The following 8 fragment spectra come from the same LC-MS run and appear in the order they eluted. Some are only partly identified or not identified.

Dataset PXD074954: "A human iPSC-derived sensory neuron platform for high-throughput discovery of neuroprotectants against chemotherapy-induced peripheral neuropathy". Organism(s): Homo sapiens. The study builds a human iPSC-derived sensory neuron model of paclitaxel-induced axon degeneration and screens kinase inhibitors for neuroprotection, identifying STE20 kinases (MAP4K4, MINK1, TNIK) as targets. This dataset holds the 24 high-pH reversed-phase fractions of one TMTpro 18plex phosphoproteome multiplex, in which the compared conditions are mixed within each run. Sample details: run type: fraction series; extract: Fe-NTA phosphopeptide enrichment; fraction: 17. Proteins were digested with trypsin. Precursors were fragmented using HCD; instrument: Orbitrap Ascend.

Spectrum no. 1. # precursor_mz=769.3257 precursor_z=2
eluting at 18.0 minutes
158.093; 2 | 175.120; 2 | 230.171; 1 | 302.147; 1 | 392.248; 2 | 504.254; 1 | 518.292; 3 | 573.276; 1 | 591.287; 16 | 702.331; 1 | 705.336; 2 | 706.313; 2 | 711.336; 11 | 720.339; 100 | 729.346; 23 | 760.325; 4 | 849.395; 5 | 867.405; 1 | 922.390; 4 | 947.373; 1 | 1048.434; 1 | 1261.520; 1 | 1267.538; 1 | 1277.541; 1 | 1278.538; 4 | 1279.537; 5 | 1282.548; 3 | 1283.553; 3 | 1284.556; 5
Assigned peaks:
m/z 175.120: y1+
m/z 504.254: y6+
m/z 591.287: y7+
m/z 706.313: y8+
m/z 922.390: y10+
m/z 392.248: b1+
m/z 947.373: b6+
m/z 158.093: y1-NH3+
m/z 302.147: y3-NH3+
m/z 573.276: y7-H2O+
m/z 1048.434: y12-H3PO4+
m/z 518.292: b3-H3PO4+
m/z 849.395: b6-H3PO4+
m/z 720.339: precursor-H3PO4++
m/z 760.325: precursor-H2O++
Leading candidate: (tmtpro)-SGS(ph)SEDSGGASGR, probability 95%
Theoretical neutral mass: 1536.6378 Da
Precursor error: -0.6 ppm
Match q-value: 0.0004
Protein's organism: Homo sapiens
Neutral mass: 1536.637 Da
Residues whose order the peaks leave open: G2-S3, S4-E5, G8-G12

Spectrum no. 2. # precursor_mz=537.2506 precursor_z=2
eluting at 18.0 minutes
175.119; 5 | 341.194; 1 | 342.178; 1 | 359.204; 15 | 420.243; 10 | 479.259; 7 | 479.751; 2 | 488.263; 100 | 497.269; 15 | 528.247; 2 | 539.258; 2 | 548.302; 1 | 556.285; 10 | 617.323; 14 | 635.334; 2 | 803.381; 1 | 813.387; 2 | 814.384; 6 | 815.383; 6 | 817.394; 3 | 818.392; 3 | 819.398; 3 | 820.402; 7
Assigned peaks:
m/z 175.119: y1+
m/z 359.204: y3+
m/z 420.243: b1+
m/z 548.302: b3+
m/z 341.194: y3-H2O+
m/z 342.178: y3-NH3+
m/z 556.285: y6-H3PO4+
m/z 617.323: b4-H3PO4+
m/z 488.263: precursor-H3PO4++
m/z 528.247: precursor-H2O++
Leading candidate: (tmtpro)-DGAS(ph)PSR, probability 98%
Theoretical neutral mass: 1072.4875 Da
Precursor error: -0.8 ppm
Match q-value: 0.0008
Protein's organism: Homo sapiens
Neutral mass: 1072.487 Da
Residues whose order the peaks leave open: G2-A3, P5-S6

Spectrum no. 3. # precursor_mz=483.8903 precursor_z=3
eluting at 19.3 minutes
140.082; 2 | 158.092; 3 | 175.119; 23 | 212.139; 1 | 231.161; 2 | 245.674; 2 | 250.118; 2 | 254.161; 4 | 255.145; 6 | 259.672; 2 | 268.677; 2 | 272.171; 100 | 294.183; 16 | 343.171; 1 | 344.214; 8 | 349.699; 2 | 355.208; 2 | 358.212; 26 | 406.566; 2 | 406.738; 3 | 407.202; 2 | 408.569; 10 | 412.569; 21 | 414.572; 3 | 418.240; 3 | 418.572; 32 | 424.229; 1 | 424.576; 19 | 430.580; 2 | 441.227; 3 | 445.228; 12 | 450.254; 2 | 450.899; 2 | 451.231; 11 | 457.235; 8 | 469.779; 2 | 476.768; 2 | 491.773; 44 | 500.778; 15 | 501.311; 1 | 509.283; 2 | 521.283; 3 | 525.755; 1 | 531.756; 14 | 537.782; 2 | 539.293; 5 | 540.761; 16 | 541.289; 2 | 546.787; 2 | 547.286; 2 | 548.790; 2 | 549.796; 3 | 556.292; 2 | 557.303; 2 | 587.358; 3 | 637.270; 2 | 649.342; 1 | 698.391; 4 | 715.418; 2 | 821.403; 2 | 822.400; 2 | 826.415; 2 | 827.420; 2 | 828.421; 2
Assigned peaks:
m/z 175.119: y1+
m/z 272.171: y2+
m/z 637.270: y5+
m/z 231.161: b1++
m/z 259.672: b2++
m/z 343.171: b3++
m/z 407.202: b4++
m/z 158.092: y1-NH3+
m/z 254.161: y2-H2O+
m/z 255.145: y2-NH3+
m/z 355.208: y3-H3PO4+
m/z 539.293: y5-H3PO4+
m/z 501.311: b2-NH3+
m/z 587.358: b3-H3PO4+
m/z 294.183: b3-H3PO4++
m/z 715.418: b4-H3PO4+
m/z 358.212: b4-H3PO4++
m/z 406.738: b5-H3PO4++
m/z 450.254: b6-H3PO4++
m/z 540.761: b7-H3PO4++
m/z 451.231: precursor-H3PO4+++
Leading candidate: (tmtpro)-RGS(ph)QPST(ph)PR, probability 98%
Theoretical neutral mass: 1448.6499 Da
Precursor error: -0.6 ppm
Protein's organism: Homo sapiens
Neutral mass: 1448.649 Da
Residues whose order the peaks leave open: P5-T7

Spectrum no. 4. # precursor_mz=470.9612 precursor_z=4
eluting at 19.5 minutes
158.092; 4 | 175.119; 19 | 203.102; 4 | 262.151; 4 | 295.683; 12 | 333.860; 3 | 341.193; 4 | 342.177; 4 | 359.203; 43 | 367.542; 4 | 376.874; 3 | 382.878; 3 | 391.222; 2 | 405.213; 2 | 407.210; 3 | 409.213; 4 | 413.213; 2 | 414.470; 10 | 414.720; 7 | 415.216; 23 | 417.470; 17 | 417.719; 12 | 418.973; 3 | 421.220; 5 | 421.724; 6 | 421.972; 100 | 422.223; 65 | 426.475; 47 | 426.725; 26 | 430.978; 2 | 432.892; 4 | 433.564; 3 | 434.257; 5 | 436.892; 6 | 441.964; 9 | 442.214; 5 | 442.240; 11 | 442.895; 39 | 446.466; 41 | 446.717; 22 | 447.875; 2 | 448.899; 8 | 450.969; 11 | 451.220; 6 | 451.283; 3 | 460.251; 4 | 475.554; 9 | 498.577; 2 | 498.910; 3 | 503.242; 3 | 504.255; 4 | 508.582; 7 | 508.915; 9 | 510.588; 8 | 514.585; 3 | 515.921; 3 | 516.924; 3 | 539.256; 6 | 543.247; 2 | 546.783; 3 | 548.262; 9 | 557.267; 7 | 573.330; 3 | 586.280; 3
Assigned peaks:
m/z 175.119: y1+
m/z 262.151: y2+
m/z 359.203: y3+
m/z 434.257: b1+
m/z 295.683: b2++
m/z 447.875: b8+++
m/z 158.092: y1-NH3+
m/z 341.193: y3-H2O+
m/z 342.177: y3-NH3+
m/z 442.240: y4-H3PO4+
m/z 557.267: y5-H3PO4+
m/z 573.330: b2-NH3+
m/z 446.466: precursor-H3PO4++++
m/z 446.717: precursor-H3PO4++++ isotope
Leading candidate: (tmtpro)-ERPSS(ph)REDT(ph)PSR, probability 55%; else (tmtpro)-ERPS(ph)SREDT(ph)PSR, probability 30%; else (tmtpro)-ERPS(ph)S(ph)REDTPSR, probability 15%
Positional isomers that this scan does not fully resolve.
Protein's organism: Homo sapiens
Neutral mass: 1879.816 Da

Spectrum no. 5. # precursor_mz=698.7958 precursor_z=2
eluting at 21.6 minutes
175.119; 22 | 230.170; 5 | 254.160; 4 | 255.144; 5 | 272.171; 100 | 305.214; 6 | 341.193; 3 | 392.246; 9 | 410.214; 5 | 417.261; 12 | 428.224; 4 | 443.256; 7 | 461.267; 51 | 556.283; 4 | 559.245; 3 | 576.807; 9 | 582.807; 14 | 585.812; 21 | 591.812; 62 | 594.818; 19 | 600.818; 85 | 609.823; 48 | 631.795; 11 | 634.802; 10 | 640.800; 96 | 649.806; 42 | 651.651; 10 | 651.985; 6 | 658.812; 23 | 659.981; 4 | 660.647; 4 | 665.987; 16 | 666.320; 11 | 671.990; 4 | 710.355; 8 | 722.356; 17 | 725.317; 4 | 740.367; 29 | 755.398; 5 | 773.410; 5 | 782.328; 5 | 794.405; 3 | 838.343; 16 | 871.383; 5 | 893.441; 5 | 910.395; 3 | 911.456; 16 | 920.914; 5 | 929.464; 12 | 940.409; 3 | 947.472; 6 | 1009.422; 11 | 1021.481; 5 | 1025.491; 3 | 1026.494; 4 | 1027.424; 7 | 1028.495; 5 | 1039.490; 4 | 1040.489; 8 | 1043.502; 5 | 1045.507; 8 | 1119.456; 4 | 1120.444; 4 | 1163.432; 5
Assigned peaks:
m/z 175.119: y1+
m/z 272.171: y2+
m/z 838.343: y8+
m/z 392.246: b1+
m/z 559.245: b2+
m/z 871.383: b6+
m/z 254.160: y2-H2O+
m/z 255.144: y2-NH3+
m/z 341.193: y3-H3PO4+
m/z 428.224: y4-H3PO4+
m/z 556.283: y6-H3PO4+
m/z 740.367: y8-H3PO4+
m/z 461.267: b2-H3PO4+
m/z 725.317: b4-H2O+
m/z 773.410: b6-H3PO4+
m/z 940.409: b7-H2O+
m/z 649.806: precursor-H3PO4++
m/z 305.214: intact tag
Leading candidate: (tmtpro)-SS(ph)PSGASS(ph)PR, probability 95%
Theoretical neutral mass: 1395.5757 Da
Precursor error: +0.9 ppm
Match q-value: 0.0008
Protein's organism: Homo sapiens
Neutral mass: 1395.577 Da
Residues whose order the peaks leave open: P3-A6, S7-S8

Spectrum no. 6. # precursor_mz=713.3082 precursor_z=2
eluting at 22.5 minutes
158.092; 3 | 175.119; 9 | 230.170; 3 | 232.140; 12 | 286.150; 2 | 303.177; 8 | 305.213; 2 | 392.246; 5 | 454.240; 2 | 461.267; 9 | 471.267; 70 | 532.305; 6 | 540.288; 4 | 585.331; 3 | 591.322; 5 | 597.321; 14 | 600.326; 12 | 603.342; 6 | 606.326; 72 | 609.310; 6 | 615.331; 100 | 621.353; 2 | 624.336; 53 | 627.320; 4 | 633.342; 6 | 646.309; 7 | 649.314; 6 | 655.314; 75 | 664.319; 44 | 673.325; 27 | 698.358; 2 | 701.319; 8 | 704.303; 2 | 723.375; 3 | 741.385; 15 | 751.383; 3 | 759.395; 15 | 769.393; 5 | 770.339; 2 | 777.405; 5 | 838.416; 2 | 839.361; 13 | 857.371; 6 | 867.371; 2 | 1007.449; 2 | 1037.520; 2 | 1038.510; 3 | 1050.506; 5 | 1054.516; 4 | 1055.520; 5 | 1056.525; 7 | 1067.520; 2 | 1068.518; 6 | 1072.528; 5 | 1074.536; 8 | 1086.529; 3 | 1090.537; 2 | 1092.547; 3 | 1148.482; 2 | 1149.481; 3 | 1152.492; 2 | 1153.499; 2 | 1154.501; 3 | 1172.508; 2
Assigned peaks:
m/z 175.119: y1+
m/z 232.140: y2+
m/z 303.177: y3+
m/z 471.267: y5+
m/z 867.371: y9+
m/z 392.246: b1+
m/z 701.319: b4+
m/z 158.092: y1-NH3+
m/z 286.150: y3-NH3+
m/z 454.240: y5-NH3+
m/z 540.288: y6-H3PO4+
m/z 627.320: y7-H3PO4+
m/z 698.358: y8-H3PO4+
m/z 769.393: y9-H3PO4+
m/z 461.267: b2-H3PO4+
m/z 532.305: b3-H3PO4+
m/z 603.342: b4-H3PO4+
m/z 770.339: b5-H2O+
m/z 857.371: b6-H3PO4+
m/z 673.325: a4+
m/z 664.319: precursor-H3PO4++
m/z 704.303: precursor-H2O++
m/z 305.213: intact tag
Leading candidate: (tmtpro)-SS(ph)AASS(ph)PAAGR, probability 85%; else (tmtpro)-SS(ph)AAS(ph)SPAAGR, probability 10%
Positional isomers that this scan does not fully resolve.
Theoretical neutral mass: 1424.6023 Da
Precursor error: -0.3 ppm
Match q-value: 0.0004
Protein's organism: Homo sapiens
Neutral mass: 1424.602 Da
Residues whose order the peaks leave open: S5-S6, P7-A8

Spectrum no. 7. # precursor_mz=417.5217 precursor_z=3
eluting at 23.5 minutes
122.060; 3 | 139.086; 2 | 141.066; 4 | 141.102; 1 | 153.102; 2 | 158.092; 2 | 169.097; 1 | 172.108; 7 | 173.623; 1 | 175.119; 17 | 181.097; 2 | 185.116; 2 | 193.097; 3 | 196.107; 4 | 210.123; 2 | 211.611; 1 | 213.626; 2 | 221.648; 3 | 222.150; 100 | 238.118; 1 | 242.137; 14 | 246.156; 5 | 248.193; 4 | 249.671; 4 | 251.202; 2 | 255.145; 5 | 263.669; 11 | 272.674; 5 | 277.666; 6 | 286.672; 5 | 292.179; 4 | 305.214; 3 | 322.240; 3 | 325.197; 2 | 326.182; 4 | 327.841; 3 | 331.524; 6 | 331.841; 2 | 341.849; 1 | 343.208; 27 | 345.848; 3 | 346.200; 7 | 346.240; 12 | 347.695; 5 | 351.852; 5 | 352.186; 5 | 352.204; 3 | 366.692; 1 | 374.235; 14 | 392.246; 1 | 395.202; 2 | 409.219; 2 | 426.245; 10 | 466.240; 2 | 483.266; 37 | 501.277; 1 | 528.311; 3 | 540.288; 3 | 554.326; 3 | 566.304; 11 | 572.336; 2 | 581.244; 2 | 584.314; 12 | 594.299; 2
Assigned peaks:
m/z 175.119: y1+
m/z 246.156: y2+
m/z 343.208: y3+
m/z 172.108: y3++
m/z 581.244: y5+
m/z 158.092: y1-NH3+
m/z 325.197: y3-H2O+
m/z 326.182: y3-NH3+
m/z 426.245: y4-H3PO4+
m/z 213.626: y4-H3PO4++
m/z 483.266: y5-H3PO4+
m/z 242.137: y5-H3PO4++
m/z 584.314: y6-H3PO4+
m/z 572.336: b3-H3PO4+
m/z 305.214: intact tag
Leading candidate: (tmtpro)-S(ph)PTGT(ph)PAR, probability 95%
Theoretical neutral mass: 1249.5430 Da
Precursor error: +0.2 ppm
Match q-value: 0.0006
Protein's organism: Homo sapiens
Neutral mass: 1249.543 Da
Residues whose order the peaks leave open: S1-T3, G4-T5

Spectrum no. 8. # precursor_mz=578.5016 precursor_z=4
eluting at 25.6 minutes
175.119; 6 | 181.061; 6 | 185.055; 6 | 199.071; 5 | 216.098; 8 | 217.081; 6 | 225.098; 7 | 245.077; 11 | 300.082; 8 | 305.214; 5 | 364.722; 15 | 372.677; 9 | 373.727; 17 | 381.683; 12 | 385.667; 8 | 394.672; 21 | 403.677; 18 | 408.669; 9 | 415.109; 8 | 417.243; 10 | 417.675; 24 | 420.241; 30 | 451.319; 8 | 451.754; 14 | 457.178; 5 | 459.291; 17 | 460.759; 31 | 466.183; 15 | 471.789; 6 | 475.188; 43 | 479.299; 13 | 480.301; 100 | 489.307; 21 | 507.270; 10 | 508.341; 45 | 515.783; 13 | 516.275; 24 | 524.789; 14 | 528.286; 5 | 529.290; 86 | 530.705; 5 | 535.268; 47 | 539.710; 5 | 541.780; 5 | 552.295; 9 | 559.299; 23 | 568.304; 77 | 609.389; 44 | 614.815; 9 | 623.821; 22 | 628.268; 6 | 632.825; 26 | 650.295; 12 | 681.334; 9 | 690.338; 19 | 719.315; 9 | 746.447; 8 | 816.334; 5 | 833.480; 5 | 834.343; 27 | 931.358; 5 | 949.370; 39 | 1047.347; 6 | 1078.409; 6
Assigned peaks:
m/z 451.319: y1+
m/z 508.341: y2+
m/z 609.389: y3+
m/z 746.447: y4+
m/z 373.727: y4++
m/z 833.480: y5+
m/z 417.243: y5++
m/z 460.759: y6++
m/z 524.789: y7++
m/z 568.304: y8++
m/z 632.825: y9++
m/z 690.338: y10++
m/z 420.241: b1+
m/z 535.268: b2+
m/z 650.295: b3+
m/z 1047.347: b6+
m/z 364.722: y4-H2O++
m/z 451.754: y6-H2O++
m/z 515.783: y7-H2O++
m/z 516.275: y7-NH3++
m/z 559.299: y8-H2O++
m/z 623.821: y9-H2O++
m/z 681.334: y10-H2O++
m/z 719.315: b4-H3PO4+
m/z 834.343: b5-H3PO4+
m/z 949.370: b6-H3PO4+
m/z 1078.409: b7-H3PO4+
m/z 507.270: a2+
m/z 199.071: internal-ES-H2O
m/z 216.098: internal-SQ
m/z 217.081: internal-ES
m/z 225.098: internal-SH
m/z 245.077: internal-DE
m/z 305.214: intact tag
Leading candidate: (tmtpro)-DDDS(ph)DDESQSSHTGK(tmtpro), probability 99%
Theoretical neutral mass: 2309.9782 Da
Precursor error: -0.4 ppm
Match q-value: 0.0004
Protein's organism: Homo sapiens
Neutral mass: 2309.977 Da
Residues whose order the peaks leave open: S4-D5